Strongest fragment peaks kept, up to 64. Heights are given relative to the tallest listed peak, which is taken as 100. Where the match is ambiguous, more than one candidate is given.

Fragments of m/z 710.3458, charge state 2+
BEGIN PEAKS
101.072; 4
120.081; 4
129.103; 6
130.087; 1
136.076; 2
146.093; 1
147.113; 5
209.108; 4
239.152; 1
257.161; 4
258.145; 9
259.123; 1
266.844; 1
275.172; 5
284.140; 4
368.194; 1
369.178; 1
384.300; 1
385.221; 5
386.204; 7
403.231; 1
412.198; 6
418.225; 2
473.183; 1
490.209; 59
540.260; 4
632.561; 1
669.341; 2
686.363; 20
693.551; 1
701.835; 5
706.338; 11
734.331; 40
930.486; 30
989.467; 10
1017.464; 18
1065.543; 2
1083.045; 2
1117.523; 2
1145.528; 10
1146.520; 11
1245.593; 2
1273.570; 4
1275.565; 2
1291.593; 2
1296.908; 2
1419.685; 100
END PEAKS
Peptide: RSMDPFPWQQK (confident)
Error: +0.4 ppm
Matched intensity: 91%
Cleavages seen: 5 of 10
From protein: LIM domain kinase 2 (LIMK2, P53671)
Position in protein: 418-428
Species: Homo sapiens
Matched peaks:
- precursor, 1419.685
- b_4, 490.209
- b_6, 734.331
- y_7, 930.486
- y_5, 686.363
- b_8, 1017.464
- a_6, 706.338
- b_9, 1145.528
- a_8, 989.467
- y_2-NH3, 258.145
- y_3-NH3, 386.204
- int(PWQ), 412.198
- y_1-H2O, 129.103
- y_3-H2O, 385.221
- precursor-NH3++, 701.835
- y_1, 147.113
- y_2, 275.172
- b_10, 1273.570
- y_2-H2O, 257.161
- imm F, 120.081
- imm Q, 101.072
- int(PW), 284.140
- int(PWQQ), 540.260
- a_9, 1117.523
- y_5-NH3, 669.341
- a_10, 1245.593
- y_1-NH3, 130.087
- b_4-NH3, 473.183
- y_3, 403.231

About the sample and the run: Organism: Homo sapiens. Protease: none. The spectra were recorded on Q Exactive HF.